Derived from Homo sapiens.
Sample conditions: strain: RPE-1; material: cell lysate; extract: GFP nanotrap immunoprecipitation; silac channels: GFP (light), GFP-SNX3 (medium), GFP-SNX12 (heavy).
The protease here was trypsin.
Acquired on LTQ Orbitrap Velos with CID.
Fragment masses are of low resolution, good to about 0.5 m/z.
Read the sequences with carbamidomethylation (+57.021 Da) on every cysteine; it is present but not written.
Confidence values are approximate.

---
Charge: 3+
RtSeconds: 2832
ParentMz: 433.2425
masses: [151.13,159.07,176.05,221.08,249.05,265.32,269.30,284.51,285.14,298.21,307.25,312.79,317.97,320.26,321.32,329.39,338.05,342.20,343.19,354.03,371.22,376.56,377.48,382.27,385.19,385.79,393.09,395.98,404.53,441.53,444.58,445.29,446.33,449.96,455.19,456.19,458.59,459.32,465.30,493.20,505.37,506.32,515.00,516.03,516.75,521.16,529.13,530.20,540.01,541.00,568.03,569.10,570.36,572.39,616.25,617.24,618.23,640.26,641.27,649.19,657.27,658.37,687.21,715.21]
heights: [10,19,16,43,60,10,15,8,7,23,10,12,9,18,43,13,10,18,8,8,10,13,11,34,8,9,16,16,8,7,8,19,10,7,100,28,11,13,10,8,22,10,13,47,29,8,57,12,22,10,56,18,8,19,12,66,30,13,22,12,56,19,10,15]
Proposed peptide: AARAAGAAGAAAAAAR
Assignment confidence: 90%
Theoretical neutral mass: 1296.7011 Da
Error: +3.5 ppm
Intensity explained: 7%
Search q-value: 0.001
Residues whose order the peaks leave open: A1-A5, G6-A7, G9-A11, A12-R16
Identified fragments: {"221.08": "b5++", "640.26": "b8+", "459.32": "y5+", "371.22": "y4-NH3+", "285.14": "b7++"}